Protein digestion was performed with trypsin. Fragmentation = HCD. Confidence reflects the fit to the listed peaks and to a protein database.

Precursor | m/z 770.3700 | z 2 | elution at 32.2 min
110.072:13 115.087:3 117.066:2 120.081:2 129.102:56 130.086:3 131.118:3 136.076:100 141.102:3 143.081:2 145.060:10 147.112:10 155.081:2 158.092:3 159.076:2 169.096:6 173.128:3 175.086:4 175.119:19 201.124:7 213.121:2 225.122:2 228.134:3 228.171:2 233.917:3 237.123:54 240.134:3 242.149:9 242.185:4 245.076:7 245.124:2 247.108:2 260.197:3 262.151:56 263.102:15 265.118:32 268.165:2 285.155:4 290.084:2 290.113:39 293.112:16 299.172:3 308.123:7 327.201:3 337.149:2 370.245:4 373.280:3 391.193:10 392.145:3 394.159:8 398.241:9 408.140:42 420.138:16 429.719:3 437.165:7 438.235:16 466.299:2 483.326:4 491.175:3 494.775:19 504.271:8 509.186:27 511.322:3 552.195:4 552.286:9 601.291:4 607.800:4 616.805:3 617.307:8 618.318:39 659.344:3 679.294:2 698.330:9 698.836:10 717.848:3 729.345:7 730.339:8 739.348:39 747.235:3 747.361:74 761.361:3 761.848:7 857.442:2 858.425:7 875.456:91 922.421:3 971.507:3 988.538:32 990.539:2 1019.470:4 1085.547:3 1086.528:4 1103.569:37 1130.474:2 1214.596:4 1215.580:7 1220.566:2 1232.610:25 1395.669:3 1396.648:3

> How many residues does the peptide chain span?
Residues: 12.

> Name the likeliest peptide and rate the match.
{"[+43.0058]-TYEDIKENLESR": 0.99}

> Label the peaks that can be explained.
175.119 is y1+; 262.151 is y2+; 391.193 is y3+; 504.271 is y4+; 618.318 is y5+; 747.361 is y6+; 875.456 is y7+; 438.235 is y7++; 988.538 is y8+; 494.775 is y8++; 1103.569 is y9+; 552.286 is y9++; 1232.610 is y10+; 616.805 is y10++; 1395.669 is y11+; 145.060 is b1+; 308.123 is b2+; 437.165 is b3+; 552.195 is b4+; 922.421 is b7+; 158.092 is y1-NH3+; 245.124 is y2-NH3+; 601.291 is y5-NH3+; 729.345 is y6-H2O+; 730.339 is y6-NH3+; 857.442 is y7-H2O+; 858.425 is y7-NH3+; 429.719 is y7-NH3++; 971.507 is y8-NH3+; 1085.547 is y9-H2O+; 1086.528 is y9-NH3+; 1214.596 is y10-H2O+; 1215.580 is y10-NH3+; 607.800 is y10-H2O++; 290.113 is b2-H2O+; 117.066 is a1+; 761.361 is precursor-H2O++; 761.848 is precursor-NH3++; 228.134 is int(NL); 242.185 is int(IK); 245.076 is int(ED); 265.118 is int(YE-CO); 293.112 is int(YE); 408.140 is int(YED); 136.076 is imm Y

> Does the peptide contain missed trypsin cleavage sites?
n = 1; after K6.

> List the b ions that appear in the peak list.
b1, b2, b3, b4 and b7.

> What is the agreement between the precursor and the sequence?
Error +2.7 ppm vs. calculated m/z 770.3679.